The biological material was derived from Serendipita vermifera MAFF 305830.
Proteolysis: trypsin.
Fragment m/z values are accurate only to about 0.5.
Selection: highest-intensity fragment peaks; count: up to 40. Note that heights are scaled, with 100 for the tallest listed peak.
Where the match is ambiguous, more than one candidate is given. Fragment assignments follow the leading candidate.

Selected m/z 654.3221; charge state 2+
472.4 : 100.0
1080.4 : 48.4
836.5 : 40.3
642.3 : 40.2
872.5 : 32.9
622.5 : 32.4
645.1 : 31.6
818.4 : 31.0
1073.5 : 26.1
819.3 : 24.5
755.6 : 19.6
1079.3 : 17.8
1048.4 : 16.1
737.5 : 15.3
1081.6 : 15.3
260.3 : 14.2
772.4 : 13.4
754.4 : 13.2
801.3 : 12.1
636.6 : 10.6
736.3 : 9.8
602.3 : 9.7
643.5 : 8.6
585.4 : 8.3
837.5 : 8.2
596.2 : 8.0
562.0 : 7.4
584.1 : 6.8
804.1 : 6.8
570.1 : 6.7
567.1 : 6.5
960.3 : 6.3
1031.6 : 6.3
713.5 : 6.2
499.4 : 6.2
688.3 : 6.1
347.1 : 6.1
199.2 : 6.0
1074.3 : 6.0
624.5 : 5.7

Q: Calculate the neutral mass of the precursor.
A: That works out to 1306.630 Da: (m/z − 1.00728) × 2.

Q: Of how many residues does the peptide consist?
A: It contains 12 residues.

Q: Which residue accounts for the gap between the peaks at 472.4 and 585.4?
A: The separation is 113.0, consistent with leucine or isoleucine (L/I) at residue mass 113.1.

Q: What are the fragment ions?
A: y2 (260.3), y4 (472.4), y5 (585.4), y6-H2O (624.5), y6 (642.3), p-H2O++ (645.1), y7-H2O (737.5), y7 (755.6), b8-H2O (818.4), b8 (836.5), b8 isotope (837.5), b10-NH3 (1031.6), b10 (1048.4), y10 (1073.5), y10 isotope (1074.3)

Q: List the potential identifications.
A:
* SM(+15.99)GNM(+15.99)IGLPDLK - 0.99

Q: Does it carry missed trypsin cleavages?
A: No site was missed.

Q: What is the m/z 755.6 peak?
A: m/z 755.6 is labelled y7, which refers to the last 7 residues (IGLPDLK), charge 1+.

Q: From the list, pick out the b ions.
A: b8 and b10.